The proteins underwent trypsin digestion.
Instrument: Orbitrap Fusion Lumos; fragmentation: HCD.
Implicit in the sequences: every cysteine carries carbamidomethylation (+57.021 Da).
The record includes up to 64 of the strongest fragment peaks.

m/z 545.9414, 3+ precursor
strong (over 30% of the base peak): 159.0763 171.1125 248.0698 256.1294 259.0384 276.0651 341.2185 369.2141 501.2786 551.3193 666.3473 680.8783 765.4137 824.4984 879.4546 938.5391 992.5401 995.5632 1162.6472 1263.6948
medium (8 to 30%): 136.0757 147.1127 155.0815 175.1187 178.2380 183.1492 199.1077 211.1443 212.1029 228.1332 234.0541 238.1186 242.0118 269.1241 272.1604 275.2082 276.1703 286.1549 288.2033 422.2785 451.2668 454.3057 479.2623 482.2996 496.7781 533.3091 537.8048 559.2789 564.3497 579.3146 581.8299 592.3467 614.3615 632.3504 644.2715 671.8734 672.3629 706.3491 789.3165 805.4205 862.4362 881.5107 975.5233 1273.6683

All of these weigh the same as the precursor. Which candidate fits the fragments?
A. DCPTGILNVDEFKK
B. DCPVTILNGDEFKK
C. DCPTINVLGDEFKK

A, peptide DCPTGILNVDEFKK. Matching b and y ions: 16 for A, 9 for B and 11 for C.

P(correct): 99%
What each peak is:
y1	147.1127
y2	275.2082
y3	422.2785
y4	551.3193
y5	666.3473
y6	765.4137
y7	879.4546
y8	992.5401
y8(2+)	496.7781
y10	1162.6472
y10(2+)	581.8299
y11	1263.6948
y11(2+)	632.3504
y12(2+)	680.8783
b2	276.0651
b6	644.2715
y4-18	533.3091
y7-17	862.4362
y8-17	975.5233
y12-18(2+)	671.8734
y12-17(2+)	672.3629
a2	248.0698
TG internal	159.0763
GI internal	171.1125
PT internal	199.1077
LN internal	228.1332
PTG-18 internal	238.1186
PTG internal	256.1294
TGI internal	272.1604
FK internal	276.1703
ILN internal	341.2185
PTGI internal	369.2141
PTGIL internal	482.2996